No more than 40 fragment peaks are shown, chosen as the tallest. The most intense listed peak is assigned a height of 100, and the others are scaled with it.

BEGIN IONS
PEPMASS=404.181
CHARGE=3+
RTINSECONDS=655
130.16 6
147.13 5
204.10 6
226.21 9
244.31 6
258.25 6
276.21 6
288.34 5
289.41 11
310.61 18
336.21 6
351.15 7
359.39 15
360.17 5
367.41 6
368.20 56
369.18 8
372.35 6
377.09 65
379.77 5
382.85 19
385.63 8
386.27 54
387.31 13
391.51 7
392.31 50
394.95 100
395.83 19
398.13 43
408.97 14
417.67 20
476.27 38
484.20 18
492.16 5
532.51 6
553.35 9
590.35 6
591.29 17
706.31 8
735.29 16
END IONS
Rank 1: DKNM[+15.9949]DDVTEK
Conf.: 99%
Formula: C47H79N13O22S
Share of listed intensity explained: 44%
Cleavages seen: 7 of 9
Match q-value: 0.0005
Protein match: Polyribonucleotide nucleotidyltransferase (pnp, A0A1M6CEG3)
Position in protein: 266-275
Measured neutral mass: 1209.521 Da
Peak identities: 130.16 = y1-NH3, 147.13 = y1, 276.21 = y2, 310.61 = b5^2, 368.20 = b6^2, 377.09 = y3, 398.13 = parent-H2O^3, 417.67 = b7^2, 476.27 = y4, 484.20 = y8^2, 591.29 = y5, 706.31 = y6, 735.29 = b6

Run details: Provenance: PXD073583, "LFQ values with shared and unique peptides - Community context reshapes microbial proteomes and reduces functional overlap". Cell pellets sonicated, proteins separated by SDS-PAGE with in-gel digestion, or S-Trap plus basic pH reversed-phase fractionation for pairwise pellets; supernatants enriched with StrataClean beads then gel. C18 nanoLC, CID data-dependent MS/MS on LTQ Orbitrap, Velos Pro or Elite. Sample conditions: medium: YCFA medium. Digestion enzyme: trypsin. The fragmentation method was CID. MS2 resolution: low (0.5 m/z tolerance).